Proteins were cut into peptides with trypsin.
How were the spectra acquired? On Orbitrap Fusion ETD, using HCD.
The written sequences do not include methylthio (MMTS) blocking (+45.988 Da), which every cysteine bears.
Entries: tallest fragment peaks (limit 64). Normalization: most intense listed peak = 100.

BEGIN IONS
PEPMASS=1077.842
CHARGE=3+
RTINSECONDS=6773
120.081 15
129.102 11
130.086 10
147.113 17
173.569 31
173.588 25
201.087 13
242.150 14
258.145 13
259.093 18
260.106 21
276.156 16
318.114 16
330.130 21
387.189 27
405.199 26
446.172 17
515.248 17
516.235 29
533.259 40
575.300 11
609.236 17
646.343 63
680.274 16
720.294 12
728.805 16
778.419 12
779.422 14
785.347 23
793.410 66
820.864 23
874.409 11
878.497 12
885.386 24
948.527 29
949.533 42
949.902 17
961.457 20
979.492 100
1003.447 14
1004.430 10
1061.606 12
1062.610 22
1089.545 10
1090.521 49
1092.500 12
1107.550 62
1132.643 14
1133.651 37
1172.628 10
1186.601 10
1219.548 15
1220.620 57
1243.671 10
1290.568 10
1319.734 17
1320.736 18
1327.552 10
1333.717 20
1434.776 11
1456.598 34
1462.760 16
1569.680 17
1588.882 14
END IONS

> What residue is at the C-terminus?
The residue is lysine (K).

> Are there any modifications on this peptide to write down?
No, nothing to report.

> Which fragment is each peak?
y1: 147.113
y2: 276.156
y3: 405.199
y4: 533.259
y5: 646.343
y6: 793.410
y7: 979.492
y8: 1107.550
y9: 1220.620
y10: 1333.717
y11: 1462.760
b3: 318.114
b4: 446.172
b5: 609.236
b6: 680.274
b12: 1327.552
b13: 1456.598
b13^2: 728.805
b14: 1569.680
b14^2: 785.347
b15^2: 820.864
b16^2: 885.386
b17^2: 949.902
y1-H2O: 129.102
y1-NH3: 130.086
y2-H2O: 258.145
y3-H2O: 387.189
y4-H2O: 515.248
y4-NH3: 516.235
y8-H2O: 1089.545
y8-NH3: 1090.521
b13-NH3^2: 720.294
int AE: 201.087
int LQ: 242.150
int EE: 259.093
int MQ: 260.106
int AEE: 330.130
int LQWF: 575.300
Imm-F: 120.081

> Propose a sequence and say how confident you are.
DAMQYASESKDTELAEELLQWFLQEEK
Confidence: almost certain

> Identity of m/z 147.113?
At m/z 147.113 the ion is y1, which denotes the last residue (K), charge 1+.

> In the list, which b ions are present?
b3, b4, b5, b6, b12, b13, b14, b15, b16 and b17.